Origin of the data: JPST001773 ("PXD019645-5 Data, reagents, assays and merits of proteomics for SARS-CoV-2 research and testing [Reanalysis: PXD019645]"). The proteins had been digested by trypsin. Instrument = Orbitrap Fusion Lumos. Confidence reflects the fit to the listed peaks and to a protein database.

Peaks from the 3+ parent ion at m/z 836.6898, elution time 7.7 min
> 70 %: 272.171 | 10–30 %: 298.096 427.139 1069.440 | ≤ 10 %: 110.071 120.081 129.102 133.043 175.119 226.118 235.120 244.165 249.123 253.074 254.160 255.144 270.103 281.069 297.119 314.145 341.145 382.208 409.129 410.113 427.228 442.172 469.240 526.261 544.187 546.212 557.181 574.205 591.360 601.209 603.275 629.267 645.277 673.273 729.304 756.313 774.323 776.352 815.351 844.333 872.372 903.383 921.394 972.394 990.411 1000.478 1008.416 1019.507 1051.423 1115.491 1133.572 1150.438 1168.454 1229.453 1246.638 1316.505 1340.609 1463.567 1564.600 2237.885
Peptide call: C[Carbamidomethyl]HEFVTFSC[Carbamidomethyl]PGADKGPDTDDPR
Confidence: 99%
Alternatives: nothing close
Modifications: carbamidomethylation on C1 and carbamidomethylation on C9; Molecular formula: C105H154N30O38S2; Mass error: -0.2 ppm; Cleavages seen: 15 of 21; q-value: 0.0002; Measured neutral mass: 2507.048 Da
Annotated peaks:
  110.071 H immonium
  120.081 F immonium
  133.043 a1+
  175.119 y1+
  226.118 int. PGA
  249.123 int. TF
  254.160 y2-H2O+
  255.144 y2-NH3+
  270.103 a2+
  272.171 y2+
  298.096 b2+
  341.145 int. PGAD
  409.129 b3-H2O+
  427.139 b3+
  469.240 int. PGADK
  526.261 int. PGADKG
  544.187 int. PDTDD
  546.212 a4+
  574.205 b4+
  603.275 y5+
  645.277 a5+
  673.273 b5+
  756.313 b6-H2O+
  774.323 b6+
  815.351 y7+
  872.372 y8+
  903.383 b7-H2O+
  921.394 b7+
  990.411 b8-H2O+
  1000.478 y9+
  1008.416 b8+
  1115.491 y10+
  1150.438 b9-H2O+
  1168.454 b9+
  1340.609 y13+